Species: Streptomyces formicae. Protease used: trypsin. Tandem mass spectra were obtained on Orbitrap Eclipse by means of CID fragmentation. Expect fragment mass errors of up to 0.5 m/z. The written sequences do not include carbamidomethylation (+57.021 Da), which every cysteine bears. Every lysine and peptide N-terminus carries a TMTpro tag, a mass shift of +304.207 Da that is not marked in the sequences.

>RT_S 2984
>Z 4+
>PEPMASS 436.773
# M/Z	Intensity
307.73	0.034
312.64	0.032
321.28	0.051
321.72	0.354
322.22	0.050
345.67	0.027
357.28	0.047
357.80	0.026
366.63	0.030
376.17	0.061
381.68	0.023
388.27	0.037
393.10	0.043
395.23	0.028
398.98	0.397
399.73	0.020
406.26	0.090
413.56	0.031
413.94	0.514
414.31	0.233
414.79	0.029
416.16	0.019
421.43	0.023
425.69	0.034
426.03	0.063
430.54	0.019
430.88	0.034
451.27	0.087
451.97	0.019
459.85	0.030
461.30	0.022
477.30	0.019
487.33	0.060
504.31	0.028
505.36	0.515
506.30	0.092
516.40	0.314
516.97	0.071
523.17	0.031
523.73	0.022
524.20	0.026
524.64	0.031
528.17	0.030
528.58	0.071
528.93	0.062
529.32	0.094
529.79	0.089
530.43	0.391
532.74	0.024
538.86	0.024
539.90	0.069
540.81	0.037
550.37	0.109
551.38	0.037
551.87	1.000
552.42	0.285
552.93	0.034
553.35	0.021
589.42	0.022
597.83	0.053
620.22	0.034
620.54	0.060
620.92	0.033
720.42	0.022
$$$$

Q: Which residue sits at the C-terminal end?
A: Lysine, symbol K.

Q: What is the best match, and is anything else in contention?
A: TVHALRPDVK (0.99)

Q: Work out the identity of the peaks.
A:
  451.27 y1
  550.37 y2
  516.40 y6^2
  551.87 y7^2
  406.26 b1
  505.36 b2
  321.72 b3^2
  413.94 b5^2
  398.98 b8^3
  506.30 b2 isotope
  551.38 y2 isotope

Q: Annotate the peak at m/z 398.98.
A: The signal at m/z 398.98 corresponds to b8^3, namely the first 8 residues (TVHALRPD), charge 3+.

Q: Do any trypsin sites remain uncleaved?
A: No missed sites.

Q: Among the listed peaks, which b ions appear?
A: b1, b2, b3, b5 and b8.

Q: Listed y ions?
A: y1, y2, y6 and y7.